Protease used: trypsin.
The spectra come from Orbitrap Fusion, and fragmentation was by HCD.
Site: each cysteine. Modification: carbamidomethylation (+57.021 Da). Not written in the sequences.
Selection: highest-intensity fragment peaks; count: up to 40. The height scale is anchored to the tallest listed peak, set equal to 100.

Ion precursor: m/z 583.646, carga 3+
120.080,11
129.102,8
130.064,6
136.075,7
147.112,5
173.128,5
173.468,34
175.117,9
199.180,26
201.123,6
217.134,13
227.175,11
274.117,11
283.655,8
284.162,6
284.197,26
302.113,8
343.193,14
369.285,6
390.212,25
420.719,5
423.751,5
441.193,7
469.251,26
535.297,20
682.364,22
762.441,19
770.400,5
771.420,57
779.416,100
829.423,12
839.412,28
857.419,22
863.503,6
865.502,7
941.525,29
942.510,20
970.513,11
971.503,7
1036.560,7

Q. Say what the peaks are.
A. {"175.117": "y1 +R", "535.297": "y5", "682.364": "y6 +F", "779.416": "y7 +P", "390.212": "y7^2", "1036.560": "y10 +GSI", "469.251": "b4", "283.655": "b5^2 +P", "770.400": "b7 +FG", "857.419": "b8 +S", "970.513": "b9 +I", "839.412": "b8-H2O", "942.510": "a9", "173.128": "int SI-CO", "201.123": "int SI", "120.080": "imm. F"}

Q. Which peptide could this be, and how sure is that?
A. TRPNPFGSIPFGFGVR (confidence 99%)

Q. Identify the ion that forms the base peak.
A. What appears at m/z 779.416 is y7, namely the last 7 residues (PFGFGVR), charge 1+.

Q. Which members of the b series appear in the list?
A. b4, b5, b7, b8 and b9.

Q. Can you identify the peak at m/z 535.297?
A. The peak at m/z 535.297 belongs to y5, i.e. the last 5 residues (GFGVR), charge 1+.